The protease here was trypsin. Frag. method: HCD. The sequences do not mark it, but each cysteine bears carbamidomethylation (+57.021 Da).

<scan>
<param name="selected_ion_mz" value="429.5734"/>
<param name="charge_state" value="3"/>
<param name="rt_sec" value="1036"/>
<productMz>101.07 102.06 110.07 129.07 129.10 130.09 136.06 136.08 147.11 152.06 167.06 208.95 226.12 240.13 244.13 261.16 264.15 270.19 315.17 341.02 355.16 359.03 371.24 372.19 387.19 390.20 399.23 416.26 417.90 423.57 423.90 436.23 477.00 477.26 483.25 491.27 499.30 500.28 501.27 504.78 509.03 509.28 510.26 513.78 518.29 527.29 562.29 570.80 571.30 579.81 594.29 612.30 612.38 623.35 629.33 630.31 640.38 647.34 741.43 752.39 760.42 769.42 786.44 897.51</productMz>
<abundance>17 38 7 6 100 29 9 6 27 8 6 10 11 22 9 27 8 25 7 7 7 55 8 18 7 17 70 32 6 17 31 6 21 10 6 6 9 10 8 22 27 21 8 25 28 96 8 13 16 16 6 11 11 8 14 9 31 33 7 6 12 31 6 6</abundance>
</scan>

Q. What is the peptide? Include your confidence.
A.
  RLEQLEKENK: 99%

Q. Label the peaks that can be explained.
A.
m/z 101.07: Q immonium
m/z 102.06: E immonium
m/z 129.10: y1-H2O
m/z 130.09: y1-NH3
m/z 147.11: y1
m/z 244.13: y2-NH3
m/z 261.16: y2
m/z 264.15: b4 2+
m/z 270.19: b2
m/z 315.17: y5-H2O 2+
m/z 371.24: a3
m/z 372.19: y3-H2O
m/z 387.19: internal-EKE
m/z 390.20: y3
m/z 399.23: b3
m/z 423.57: p-H2O 3+
m/z 423.90: p-NH3 3+
m/z 436.23: y7-NH3 2+
m/z 499.30: a4
m/z 500.28: y4-H2O
m/z 501.27: y4-NH3
m/z 504.78: b8-H2O 2+
m/z 509.28: b4-H2O
m/z 510.26: b4-NH3
m/z 513.78: b8 2+
m/z 518.29: y4
m/z 527.29: b4
m/z 562.29: b9-NH3 2+
m/z 570.80: b9 2+
m/z 612.38: a5
m/z 623.35: b5-NH3
m/z 629.33: y5-H2O
m/z 630.31: y5-NH3
m/z 640.38: b5
m/z 647.34: y5
m/z 741.43: a6
m/z 752.39: b6-NH3
m/z 760.42: y6
m/z 769.42: b6
m/z 897.51: b7

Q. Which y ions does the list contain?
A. y1, y2, y3, y4, y5 and y6.

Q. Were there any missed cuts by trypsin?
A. n = 2; after R1 and K7.